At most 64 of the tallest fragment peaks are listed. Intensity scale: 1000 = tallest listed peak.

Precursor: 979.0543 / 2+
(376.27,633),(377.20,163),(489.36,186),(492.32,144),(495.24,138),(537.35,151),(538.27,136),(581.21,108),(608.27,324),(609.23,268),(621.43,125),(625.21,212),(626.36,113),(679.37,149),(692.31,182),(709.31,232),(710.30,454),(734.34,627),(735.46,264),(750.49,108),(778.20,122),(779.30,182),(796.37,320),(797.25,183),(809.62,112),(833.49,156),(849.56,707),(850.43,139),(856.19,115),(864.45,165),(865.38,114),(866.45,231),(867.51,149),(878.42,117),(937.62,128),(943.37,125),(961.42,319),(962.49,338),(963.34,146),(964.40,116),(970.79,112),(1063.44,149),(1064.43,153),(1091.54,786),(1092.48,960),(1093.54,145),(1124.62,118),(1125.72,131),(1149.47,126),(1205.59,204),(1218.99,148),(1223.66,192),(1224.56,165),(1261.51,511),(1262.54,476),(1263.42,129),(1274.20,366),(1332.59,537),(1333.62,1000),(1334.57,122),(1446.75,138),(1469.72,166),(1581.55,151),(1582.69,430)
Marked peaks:
* 376.27 = y1 +K[TMT6plex]
* 489.36 = y2 +I
* 734.34 = y4 +NM
* 833.49 = y5 +V
* 962.49 = y6 +E
* 1091.54 = y7 +E
* 1261.51 = y9 +GI
* 1332.59 = y10 +A
* 625.21 = b6
* 866.45 = b9 +AGI
* 1124.62 = b11 +EE
* 1223.66 = b12 +V
* 495.24 = b5-17
* 608.27 = b6-17
* 679.37 = b7-17
* 1205.59 = b12-18
* 377.20 = y1 M+1
* 626.36 = b6 M+1
* 735.46 = y4 M+1
* 867.51 = b9 M+1
* 963.34 = y6 M+1
* 1224.56 = b12 M+1
* 1262.54 = y9 M+1
Best candidate: LAVNNIAGIEEVNMIK[TMT6plex]
Conf.: high
Calculated mass: 1956.0917 Da
Precursor error: +1.2 ppm
Share of listed intensity explained: 42%
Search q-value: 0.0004
Species: Homo sapiens
Residues whose order the peaks leave open: L1-I6, G8-I9, N13-M14

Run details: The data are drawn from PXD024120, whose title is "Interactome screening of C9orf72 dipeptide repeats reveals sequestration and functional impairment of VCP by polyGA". This one is from Homo sapiens. The study maps the proximity interactomes of the five C9orf72 dipeptide repeat proteins (polyGA, polyGR, polyPR, polyPA, polyGP; 125 repeats) fused to BioID2 and overexpressed in HEK293T cells, compared with BioID2 alone. Biotinylated proteins were pulled down with streptavidin and quantified in triplicate by TMT multiplexing, and the polyGA–VCP interaction was followed up. Recorded for this sample: strain: HEK293T; material: cells; extract: streptavidin pull-down of biotinylated proteins; mixed conditions: BioID2 alone, BioID2-polyGP, -polyGA, -polyPA, -polyGR, -polyPR, pools. Proteins were subjected to digestion with trypsin. Instrument used: Orbitrap Fusion Lumos. Fragmentation used: CID. Fragment m/z values are accurate only to about 0.5.